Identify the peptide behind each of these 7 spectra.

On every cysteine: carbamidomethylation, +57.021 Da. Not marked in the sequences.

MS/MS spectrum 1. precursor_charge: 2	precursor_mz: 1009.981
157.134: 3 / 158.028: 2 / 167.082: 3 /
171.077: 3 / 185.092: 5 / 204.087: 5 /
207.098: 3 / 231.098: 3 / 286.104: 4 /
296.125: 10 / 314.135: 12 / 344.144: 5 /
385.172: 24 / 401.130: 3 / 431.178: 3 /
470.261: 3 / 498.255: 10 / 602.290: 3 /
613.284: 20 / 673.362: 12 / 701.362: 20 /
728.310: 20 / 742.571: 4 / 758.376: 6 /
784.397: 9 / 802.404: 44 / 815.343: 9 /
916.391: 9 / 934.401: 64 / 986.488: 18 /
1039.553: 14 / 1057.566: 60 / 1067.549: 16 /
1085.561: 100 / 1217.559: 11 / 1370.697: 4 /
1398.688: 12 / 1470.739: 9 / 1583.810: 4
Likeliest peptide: ETRSQVTPSVPSEALDDST
Reliability: 0.90
Peak annotations: 207.098 [y2], 934.401 [y9], 1217.559 [y12], 231.098 [b2], 602.290 [b5], 701.362 [b6], 802.404 [b7], 986.488 [b9], 1085.561 [b10], 1398.688 [b13], 916.391 [y9-H2O], 784.397 [b7-H2O], 1067.549 [b10-H2O], 673.362 [a6], 1057.566 [a10], 1370.697 [a13], 167.082 [int(PS-H2O)], 185.092 [int(PS)], 296.125 [int(PSE-H2O)], 314.135 [int(PSE)], 344.144 [int(LDD)], 385.172 [int(PSEA)], 431.178 [int(LDDS)], 498.255 [int(PSEAL)], 613.284 [int(PSEALD)]

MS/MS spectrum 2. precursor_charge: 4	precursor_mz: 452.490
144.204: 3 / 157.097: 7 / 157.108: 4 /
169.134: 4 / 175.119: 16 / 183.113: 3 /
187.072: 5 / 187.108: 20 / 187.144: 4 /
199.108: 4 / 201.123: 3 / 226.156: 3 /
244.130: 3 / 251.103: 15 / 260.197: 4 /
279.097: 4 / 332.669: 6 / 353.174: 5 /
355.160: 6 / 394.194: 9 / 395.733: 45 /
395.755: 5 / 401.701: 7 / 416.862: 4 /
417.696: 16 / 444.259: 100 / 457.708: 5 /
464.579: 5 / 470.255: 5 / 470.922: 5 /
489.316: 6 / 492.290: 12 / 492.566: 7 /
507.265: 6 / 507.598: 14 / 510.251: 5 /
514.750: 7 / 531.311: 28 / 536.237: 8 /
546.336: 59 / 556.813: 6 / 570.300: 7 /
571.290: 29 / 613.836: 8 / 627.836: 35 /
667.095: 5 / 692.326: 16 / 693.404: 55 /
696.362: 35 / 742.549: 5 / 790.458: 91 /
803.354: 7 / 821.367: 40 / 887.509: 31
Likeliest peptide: VGEVKDYEPPFGSKVR
Reliability: 0.90
Peak annotations: 175.119 [y1], 489.316 [y4], 546.336 [y5], 693.404 [y6], 790.458 [y7], 395.733 [y7(2+)], 887.509 [y8], 444.259 [y8(2+)], 157.097 [b2], 157.108 [y1-H2O], 187.072 [int(GE)], 244.130 [int(KD)], 251.103 [int(DY-CO)], 279.097 [int(DY)], 536.237 [int(KDYE)]

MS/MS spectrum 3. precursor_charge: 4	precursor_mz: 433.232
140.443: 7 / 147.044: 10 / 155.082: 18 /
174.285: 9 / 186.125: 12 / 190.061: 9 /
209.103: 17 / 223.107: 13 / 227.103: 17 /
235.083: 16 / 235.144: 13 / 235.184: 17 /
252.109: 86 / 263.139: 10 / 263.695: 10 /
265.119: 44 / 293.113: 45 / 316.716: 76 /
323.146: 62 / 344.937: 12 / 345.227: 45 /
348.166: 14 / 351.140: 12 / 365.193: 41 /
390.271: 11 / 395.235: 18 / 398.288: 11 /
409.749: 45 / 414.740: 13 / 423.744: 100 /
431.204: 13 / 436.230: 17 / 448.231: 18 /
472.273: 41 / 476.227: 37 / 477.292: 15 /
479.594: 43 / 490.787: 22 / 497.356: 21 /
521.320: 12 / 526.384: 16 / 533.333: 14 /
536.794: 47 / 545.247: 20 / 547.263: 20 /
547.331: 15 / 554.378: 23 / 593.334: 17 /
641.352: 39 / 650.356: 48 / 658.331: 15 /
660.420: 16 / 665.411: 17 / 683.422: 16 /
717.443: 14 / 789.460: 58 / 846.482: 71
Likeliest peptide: RKIVYEGPELNHAFG
Reliability: 0.99
Peak annotations: 223.107 [y2], 431.204 [y4], 545.247 [y5], 658.331 [y6], 398.288 [b3], 497.356 [b4], 660.420 [b5], 789.460 [b6], 395.235 [b6(2+)], 846.482 [b7], 423.744 [b7(2+)], 472.273 [b8(2+)], 536.794 [b9(2+)], 593.334 [b10(2+)], 650.356 [b11(2+)], 479.594 [b12(3+)], 414.740 [b7-H2O(2+)], 641.352 [b11-H2O(2+)], 323.146 [int(NHA)], 365.193 [int(LNH)], 436.230 [int(LNHA)]

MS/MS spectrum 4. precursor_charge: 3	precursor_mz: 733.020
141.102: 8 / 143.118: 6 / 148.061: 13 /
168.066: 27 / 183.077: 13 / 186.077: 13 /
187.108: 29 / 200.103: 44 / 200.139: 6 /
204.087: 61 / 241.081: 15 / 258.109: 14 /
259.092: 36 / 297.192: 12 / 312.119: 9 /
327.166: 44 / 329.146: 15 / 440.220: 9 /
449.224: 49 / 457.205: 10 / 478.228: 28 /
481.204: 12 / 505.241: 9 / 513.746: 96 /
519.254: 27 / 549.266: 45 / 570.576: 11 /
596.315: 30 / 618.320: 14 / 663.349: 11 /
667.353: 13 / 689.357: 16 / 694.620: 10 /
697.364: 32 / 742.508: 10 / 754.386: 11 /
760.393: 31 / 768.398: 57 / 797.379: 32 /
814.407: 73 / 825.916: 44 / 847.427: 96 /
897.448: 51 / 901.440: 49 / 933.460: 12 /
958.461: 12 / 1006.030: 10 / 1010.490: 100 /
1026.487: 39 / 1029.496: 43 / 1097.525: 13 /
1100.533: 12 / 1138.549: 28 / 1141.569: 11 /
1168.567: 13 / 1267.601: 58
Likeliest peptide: APRGDVTAEEAAGASPAKANGQE
Reliability: 0.90
Peak annotations: 148.061 [y1], 814.407 [y8], 901.440 [y9], 1029.496 [y11], 1100.533 [y12], 596.315 [b6], 697.364 [b7], 768.398 [b8], 897.448 [b9], 449.224 [b9(2+)], 1026.487 [b10], 513.746 [b10(2+)], 1097.525 [b11], 549.266 [b11(2+)], 1168.567 [b12], 258.109 [y2-H2O], 259.092 [y2-NH3], 797.379 [y8-NH3], 478.228 [y10-NH3(2+)], 440.220 [b9-H2O(2+)], 141.102 [a2], 200.103 [int(AAG)], 200.139 [int(AK)], 297.192 [int(PAK)], 327.166 [int(ASPA)], 329.146 [int(EAAG)]

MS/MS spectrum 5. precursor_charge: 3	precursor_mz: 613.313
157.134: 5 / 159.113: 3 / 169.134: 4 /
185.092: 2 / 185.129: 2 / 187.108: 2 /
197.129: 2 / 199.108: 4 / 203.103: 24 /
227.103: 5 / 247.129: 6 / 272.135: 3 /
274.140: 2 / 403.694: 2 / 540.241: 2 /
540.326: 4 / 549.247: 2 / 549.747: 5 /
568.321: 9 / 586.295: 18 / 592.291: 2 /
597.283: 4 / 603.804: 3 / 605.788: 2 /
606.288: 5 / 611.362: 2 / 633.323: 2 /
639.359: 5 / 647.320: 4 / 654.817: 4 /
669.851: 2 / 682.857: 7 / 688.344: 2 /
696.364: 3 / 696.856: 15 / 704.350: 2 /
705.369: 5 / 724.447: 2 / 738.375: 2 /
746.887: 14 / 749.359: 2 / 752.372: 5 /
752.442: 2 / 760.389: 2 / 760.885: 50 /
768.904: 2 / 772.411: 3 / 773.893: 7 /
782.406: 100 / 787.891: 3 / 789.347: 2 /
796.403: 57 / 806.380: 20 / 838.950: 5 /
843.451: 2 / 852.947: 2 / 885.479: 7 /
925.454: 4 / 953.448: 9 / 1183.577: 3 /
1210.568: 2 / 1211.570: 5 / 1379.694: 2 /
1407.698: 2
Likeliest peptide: RDISNYGFPRSVQAID
Reliability: 0.99
Peak annotations: 247.129 [y2], 885.479 [y8], 272.135 [b2], 586.295 [b5], 749.359 [b6], 806.380 [b7], 403.694 [b7(2+)], 953.448 [b8], 603.804 [b10(2+)], 647.320 [b11(2+)], 696.856 [b12(2+)], 760.885 [b13(2+)], 796.403 [b14(2+)], 852.947 [b15(2+)], 789.347 [b7-NH3], 688.344 [b12-NH3(2+)], 752.372 [b13-NH3(2+)], 787.891 [b14-NH3(2+)], 925.454 [a8], 157.134 [int(AI-CO)], 159.113 [int(SV-CO)], 185.129 [int(AI)], 187.108 [int(SV)], 568.321 [int(PRSVQ)], 639.359 [int(PRSVQA)]

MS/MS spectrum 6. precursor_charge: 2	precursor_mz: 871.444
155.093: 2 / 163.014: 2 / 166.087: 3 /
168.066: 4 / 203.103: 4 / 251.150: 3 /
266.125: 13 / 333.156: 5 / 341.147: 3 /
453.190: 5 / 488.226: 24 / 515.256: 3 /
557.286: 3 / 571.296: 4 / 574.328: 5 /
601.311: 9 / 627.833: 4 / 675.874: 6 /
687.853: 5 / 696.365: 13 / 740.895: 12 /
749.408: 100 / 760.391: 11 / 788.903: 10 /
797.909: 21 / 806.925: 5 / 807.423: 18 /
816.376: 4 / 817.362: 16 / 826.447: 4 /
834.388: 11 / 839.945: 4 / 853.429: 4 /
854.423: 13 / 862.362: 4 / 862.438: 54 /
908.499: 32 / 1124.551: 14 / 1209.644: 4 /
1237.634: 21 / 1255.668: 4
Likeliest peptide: EDRRYNPPIIHQGF
Reliability: 0.99
Peak annotations: 166.087 [y1], 488.226 [y4], 601.311 [y5], 908.499 [y8], 749.408 [y12(2+)], 806.925 [y13(2+)], 557.286 [b4], 834.388 [b6], 571.296 [b9(2+)], 627.833 [b10(2+)], 696.365 [b11(2+)], 760.391 [b12(2+)], 788.903 [b13(2+)], 333.156 [y3-H2O], 740.895 [y12-NH3(2+)], 797.909 [y13-H2O(2+)], 816.376 [b6-H2O], 817.362 [b6-NH3], 1124.551 [b9-NH3], 1237.634 [b10-NH3], 687.853 [b11-NH3(2+)], 862.438 [prec-H2O(2+)], 251.150 [int(IH)], 266.125 [int(HQ)]

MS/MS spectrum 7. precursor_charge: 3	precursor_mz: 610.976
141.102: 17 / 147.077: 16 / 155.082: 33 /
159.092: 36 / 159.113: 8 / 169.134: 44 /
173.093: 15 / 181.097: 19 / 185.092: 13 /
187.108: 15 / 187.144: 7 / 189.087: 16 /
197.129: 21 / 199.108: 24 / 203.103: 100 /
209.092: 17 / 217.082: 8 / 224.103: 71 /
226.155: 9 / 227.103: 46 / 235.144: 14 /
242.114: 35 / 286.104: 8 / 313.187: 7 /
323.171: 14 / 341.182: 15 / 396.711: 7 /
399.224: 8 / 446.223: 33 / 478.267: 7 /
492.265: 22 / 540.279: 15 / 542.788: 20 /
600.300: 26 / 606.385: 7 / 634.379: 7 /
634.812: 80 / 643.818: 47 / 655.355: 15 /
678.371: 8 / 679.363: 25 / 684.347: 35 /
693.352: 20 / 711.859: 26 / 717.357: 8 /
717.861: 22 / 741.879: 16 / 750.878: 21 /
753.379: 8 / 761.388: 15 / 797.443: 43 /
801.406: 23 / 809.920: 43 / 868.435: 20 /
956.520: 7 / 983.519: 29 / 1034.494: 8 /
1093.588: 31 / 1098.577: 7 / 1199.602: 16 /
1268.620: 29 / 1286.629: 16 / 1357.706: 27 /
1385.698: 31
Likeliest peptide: IHRNIYWTDSVPGSVS
Reliability: 0.99
Peak annotations: 446.223 [y5], 634.379 [b5], 797.443 [b6], 399.224 [b6(2+)], 983.519 [b7], 492.265 [b7(2+)], 542.788 [b8(2+)], 1199.602 [b9], 600.300 [b9(2+)], 1286.629 [b10], 643.818 [b10(2+)], 1385.698 [b11], 693.352 [b11(2+)], 741.879 [b12(2+)], 187.108 [y2-H2O], 1268.620 [b10-H2O], 634.812 [b10-H2O(2+)], 684.347 [b11-H2O(2+)], 761.388 [b13-H2O(2+)], 606.385 [a5], 1357.706 [a11], 224.103 [int(PGS-H2O)], 242.114 [int(PGS)], 341.182 [int(SVPG)], 159.092 [imm(W)]

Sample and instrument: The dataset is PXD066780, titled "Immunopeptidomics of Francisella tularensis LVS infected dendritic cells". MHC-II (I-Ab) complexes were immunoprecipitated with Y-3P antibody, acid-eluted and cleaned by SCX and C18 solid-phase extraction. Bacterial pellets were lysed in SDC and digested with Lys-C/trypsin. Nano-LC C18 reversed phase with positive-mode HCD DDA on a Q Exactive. No protease was added before measurement. Mass spectrometer: Q Exactive.